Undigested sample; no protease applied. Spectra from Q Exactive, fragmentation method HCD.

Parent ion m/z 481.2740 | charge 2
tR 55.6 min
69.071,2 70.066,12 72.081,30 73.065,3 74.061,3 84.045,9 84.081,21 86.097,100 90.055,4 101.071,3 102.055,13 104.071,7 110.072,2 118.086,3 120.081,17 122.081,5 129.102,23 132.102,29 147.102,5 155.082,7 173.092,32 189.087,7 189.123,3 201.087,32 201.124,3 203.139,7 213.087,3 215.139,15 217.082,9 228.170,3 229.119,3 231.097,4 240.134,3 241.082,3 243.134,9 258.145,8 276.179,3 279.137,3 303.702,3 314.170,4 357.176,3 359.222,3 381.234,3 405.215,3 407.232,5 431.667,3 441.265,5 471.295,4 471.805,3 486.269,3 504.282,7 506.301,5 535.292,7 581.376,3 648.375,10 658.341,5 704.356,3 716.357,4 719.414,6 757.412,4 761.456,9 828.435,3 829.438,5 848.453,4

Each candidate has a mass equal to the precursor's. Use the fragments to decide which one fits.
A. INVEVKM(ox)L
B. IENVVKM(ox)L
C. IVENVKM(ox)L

Select B (IENVVKM(ox)L). The counts of b and y ions that match are 5 for A, 8 for B and 5 for C.

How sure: 0.98
Annotation:
- V immonium, 72.08
- E-H2O immonium, 84.05
- K-NH3 immonium, 84.08
- L/I immonium, 86.10
- E immonium, 102.06
- y1, 132.10
- a2, 215.14
- b2, 243.13
- y2, 279.14
- b3, 357.18
- y3, 407.23
- y4, 506.30
- y6, 719.41
- y7, 848.45